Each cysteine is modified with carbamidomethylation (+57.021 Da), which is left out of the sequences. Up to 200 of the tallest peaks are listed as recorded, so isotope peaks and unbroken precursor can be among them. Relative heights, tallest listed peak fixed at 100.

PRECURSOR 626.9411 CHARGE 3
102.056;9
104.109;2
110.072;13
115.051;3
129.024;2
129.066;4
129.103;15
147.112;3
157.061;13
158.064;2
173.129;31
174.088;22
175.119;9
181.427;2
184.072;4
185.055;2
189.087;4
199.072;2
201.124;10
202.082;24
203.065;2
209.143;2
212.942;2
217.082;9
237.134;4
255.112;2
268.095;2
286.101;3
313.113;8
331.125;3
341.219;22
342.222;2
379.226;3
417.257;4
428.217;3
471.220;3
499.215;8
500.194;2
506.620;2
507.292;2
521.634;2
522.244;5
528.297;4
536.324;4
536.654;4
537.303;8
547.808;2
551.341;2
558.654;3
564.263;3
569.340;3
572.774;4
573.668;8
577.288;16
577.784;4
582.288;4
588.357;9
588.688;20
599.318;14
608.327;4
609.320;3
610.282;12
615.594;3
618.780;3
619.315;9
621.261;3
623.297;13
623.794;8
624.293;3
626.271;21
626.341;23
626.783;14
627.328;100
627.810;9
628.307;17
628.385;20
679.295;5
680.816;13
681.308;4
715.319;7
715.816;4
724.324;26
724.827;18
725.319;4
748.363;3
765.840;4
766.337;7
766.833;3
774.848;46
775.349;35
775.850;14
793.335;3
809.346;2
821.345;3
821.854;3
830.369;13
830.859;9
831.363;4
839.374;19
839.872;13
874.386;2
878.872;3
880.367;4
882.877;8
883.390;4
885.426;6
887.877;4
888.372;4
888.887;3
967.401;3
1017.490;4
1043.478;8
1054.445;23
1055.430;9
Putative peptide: NSETSDTTGTHESDRNK (very strong, 99%)
Modified residues: none
Protein's organism: Homo sapiens
Annotation:
  147.112 y1
  417.257 y3
  619.315 y5
  748.363 y6
  885.426 y7
  1043.478 y9
  522.244 y9++
  572.774 y10++
  623.297 y11++
  680.816 y12++
  724.324 y13++
  774.848 y14++
  839.374 y15++
  882.877 y16++
  202.082 b2
  331.125 b3
  129.103 y1-H2O
  564.263 y10-NH3++
  715.319 y13-H2O++
  765.840 y14-H2O++
  766.337 y14-NH3++
  830.369 y15-H2O++
  830.859 y15-NH3++
  874.386 y16-NH3++
  184.072 b2-H2O
  185.055 b2-NH3
  313.113 b3-H2O
  174.088 a2
  621.261 precursor-NH3+++
  189.087 int(TS)
  199.072 int(SE-H2O)
  203.065 int(SD)
  217.082 int(SE)
  102.056 E immonium
  110.072 H immonium
  623.794 y11++ M+1
  624.293 y11++ M+2
  715.816 y13-H2O++ M+1
  724.827 y13++ M+1
  766.833 y14-NH3++ M+1
  775.349 y14++ M+1
  775.850 y14++ M+2
  831.363 y15-NH3++ M+1
  839.872 y15++ M+1

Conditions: Source organism: Homo sapiens. Sample details: material: cell line; strain: IGROV1. For digestion, trypsin was used. Precursor fragmentation: HCD.